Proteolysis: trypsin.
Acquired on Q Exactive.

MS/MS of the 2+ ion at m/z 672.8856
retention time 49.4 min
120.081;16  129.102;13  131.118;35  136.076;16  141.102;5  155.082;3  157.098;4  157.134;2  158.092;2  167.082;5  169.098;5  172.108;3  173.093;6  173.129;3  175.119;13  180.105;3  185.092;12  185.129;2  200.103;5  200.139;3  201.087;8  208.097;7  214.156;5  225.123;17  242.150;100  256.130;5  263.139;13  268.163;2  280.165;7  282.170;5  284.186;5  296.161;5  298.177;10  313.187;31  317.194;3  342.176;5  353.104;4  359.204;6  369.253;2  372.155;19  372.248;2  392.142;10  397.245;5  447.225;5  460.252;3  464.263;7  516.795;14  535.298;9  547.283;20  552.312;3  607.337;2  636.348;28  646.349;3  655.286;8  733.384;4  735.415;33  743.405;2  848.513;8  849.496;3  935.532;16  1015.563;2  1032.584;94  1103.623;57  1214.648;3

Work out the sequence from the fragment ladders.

With a charge of 2+, the precursor at m/z 672.8856 amounts to 1343.757 Da as a neutral molecule.

Reading from the C-terminal end, the y series starts at water plus a proton (19.018):
y1 175.119: +156.101 = R
y3 317.194: +142.075 = possibly A + A
y4 464.263: +147.069 = F
y5 535.298: +71.035 = A
y6 636.348: +101.050 = T
y7 735.415: +99.067 = V
y9 935.532: +200.117 = possibly L/I + S, or T + V
y10 1032.584: +97.052 = P
y11 1103.623: +71.039 = A
Mass difference, last y ion to MH+: 241.14 = possibly L/I + Q

b ladder from the N-terminus, baseline proton = 1.007:
b2 242.150: +241.143 = possibly L/I + Q
b3 313.187: +71.037 = A

Reading, N- to C-terminus: [gap 241.143]AP[gap 200.117]VTAF[gap 142.075]R (unresolved stretches are given as masses).

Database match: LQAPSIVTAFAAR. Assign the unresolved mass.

The gap of 241.143 is LQ, calculated 241.143.
The gap of 200.117 is SI, calculated 200.116.
The gap of 142.075 is AA, calculated 142.074.
Calculated mass 1343.756 Da; observed 1343.757 Da.

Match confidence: 99%
Peak labels: Imm-F = 120.081; internal AP-CO = 141.102; internal TA-H2O = 155.082; internal PS-CO = 157.098; y1-NH3 = 158.092; internal PS-H2O = 167.082; internal AP = 169.098; internal QA-CO = 172.108; internal TA = 173.093; y1 = 175.119; internal PS = 185.092; internal QA = 200.103; a2 = 214.156; b2-NH3 = 225.123; b2 = 242.150; internal APS = 256.130; internal PSI-H2O = 280.165; b3-NH3 = 296.161; internal PSI = 298.177; b3 = 313.187; y3 = 317.194; y7-H2O^2 = 359.204; internal PSIV = 397.245; y4 = 464.263; y10^2 = 516.795; y5 = 535.298; y11^2 = 552.312; y12-H2O^2 = 607.337; y6 = 636.348; y7 = 735.415; y9 = 935.532; y10-NH3 = 1015.563; y10 = 1032.584; y11 = 1103.623; y12-NH3 = 1214.648